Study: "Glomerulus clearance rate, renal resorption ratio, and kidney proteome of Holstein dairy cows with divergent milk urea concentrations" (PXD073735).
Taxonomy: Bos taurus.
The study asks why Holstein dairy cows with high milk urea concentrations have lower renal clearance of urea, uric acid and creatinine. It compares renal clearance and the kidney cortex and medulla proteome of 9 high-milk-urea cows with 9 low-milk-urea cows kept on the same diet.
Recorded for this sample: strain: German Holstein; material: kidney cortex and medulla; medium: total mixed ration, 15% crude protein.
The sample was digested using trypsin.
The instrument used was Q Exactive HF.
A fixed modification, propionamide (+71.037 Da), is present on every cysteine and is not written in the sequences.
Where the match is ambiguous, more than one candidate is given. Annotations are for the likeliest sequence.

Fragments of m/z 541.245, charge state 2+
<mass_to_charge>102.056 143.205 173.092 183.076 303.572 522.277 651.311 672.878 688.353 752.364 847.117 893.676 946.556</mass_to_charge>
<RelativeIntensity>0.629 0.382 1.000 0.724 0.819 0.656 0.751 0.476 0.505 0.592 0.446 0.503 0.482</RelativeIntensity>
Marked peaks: 522.277 [y4], 651.311 [y5 +E], 752.364 [y6 +T], 183.076 [b2-18], 102.056 [a1], 173.092 [a2]
Leading candidate: EAETETVM(+15.99)R - 90%
PTMs: oxidation on M8; Molecular formula: C42H72N12O19S; Explained intensity: 55%; Bonds covered: 3 of 8; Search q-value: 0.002; Residues the ladder does not order: E1-E3, T6-R9